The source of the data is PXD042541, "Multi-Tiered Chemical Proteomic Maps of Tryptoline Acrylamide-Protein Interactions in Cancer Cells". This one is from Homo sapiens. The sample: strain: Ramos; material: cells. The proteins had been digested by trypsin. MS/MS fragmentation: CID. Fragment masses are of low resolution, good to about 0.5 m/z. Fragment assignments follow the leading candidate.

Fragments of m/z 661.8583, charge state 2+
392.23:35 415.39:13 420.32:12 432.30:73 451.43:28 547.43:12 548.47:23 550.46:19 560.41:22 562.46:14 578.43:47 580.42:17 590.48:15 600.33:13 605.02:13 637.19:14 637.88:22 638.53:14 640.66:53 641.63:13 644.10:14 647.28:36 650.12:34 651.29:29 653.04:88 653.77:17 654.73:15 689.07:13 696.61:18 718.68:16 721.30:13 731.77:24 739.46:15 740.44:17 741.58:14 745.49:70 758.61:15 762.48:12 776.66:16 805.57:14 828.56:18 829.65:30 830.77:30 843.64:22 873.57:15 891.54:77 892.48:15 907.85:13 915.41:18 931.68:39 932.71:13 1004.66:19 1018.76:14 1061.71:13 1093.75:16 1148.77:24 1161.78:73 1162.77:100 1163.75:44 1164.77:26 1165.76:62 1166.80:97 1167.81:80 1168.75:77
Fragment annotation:
432.30: y4
745.49: y7 +PSE
931.68: y8 +W
392.23: b1 +[TMTpro]-S
578.43: b2 +W
762.48: b4 +PS
891.54: b5 +E
1004.66: b6 +L
1061.71: b7 +G
1148.77: b8 +S
560.41: b2-H2O
873.57: b5-H2O
550.46: a2
653.04: precursor-H2O^2
892.48: b5 isotope
932.71: y8 isotope
Proposed peptide: [TMTpro]-SWPSELGSR
Chance of being right: 99%
Chemical formula: C52[13C]7H92N14[15N]2O18 | Monoisotopic mass: 1321.6951 Da | Precursor error: +5.2 ppm | Cleavages seen: 7 of 8 | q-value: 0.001 | From protein: Protein Daple (CCDC88C, Q9P219) | Protein positions: 1510-1518 | Order taken from the database: P3-S4